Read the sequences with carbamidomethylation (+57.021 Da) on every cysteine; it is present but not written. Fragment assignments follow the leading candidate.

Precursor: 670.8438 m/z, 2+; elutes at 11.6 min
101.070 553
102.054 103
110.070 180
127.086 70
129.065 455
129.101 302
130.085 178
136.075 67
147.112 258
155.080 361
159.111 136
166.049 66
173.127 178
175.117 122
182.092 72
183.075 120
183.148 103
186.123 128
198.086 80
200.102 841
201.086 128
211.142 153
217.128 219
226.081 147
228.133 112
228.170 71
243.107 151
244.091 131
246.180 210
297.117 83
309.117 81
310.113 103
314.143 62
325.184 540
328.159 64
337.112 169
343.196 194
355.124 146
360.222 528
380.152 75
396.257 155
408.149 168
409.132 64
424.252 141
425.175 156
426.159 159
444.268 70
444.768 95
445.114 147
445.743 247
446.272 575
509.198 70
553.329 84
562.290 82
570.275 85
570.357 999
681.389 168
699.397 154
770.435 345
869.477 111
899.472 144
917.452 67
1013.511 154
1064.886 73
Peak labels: y1+ at 147.11, y2+ at 246.18, y3+ at 360.22, y5+ at 570.36, y6+ at 699.40, y7+ at 770.44, y8+ at 899.47, y9+ at 1013.51, b2+ at 129.07, b3+ at 200.10, b4+ at 328.16, y1-H2O+ at 129.10, y1-NH3+ at 130.09, y2-H2O+ at 228.17, y3-NH3+ at 343.20, y5-NH3+ at 553.33, y6-H2O+ at 681.39, y10-H2O++ at 562.29, b3-H2O+ at 182.09, b5-NH3+ at 425.18, a2+ at 101.07, EA-H2O internal at 183.08, PI-CO internal at 183.15, EA internal at 201.09, PI internal at 211.14, NE-H2O internal at 226.08, IN internal at 228.13, QN internal at 243.11, NE internal at 244.09, AQN internal at 314.14, PIN internal at 325.18, PINV internal at 424.25, E immonium at 102.05
Putative IDs:
1) GAAQNEAEPINVK (secure, 99%)
Precursor mass error: -0.1 ppm
Explained intensity: 64%
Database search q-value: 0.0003

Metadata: Proteins were cut into peptides with trypsin. Acquisition details: instrument Q Exactive, fragmentation HCD.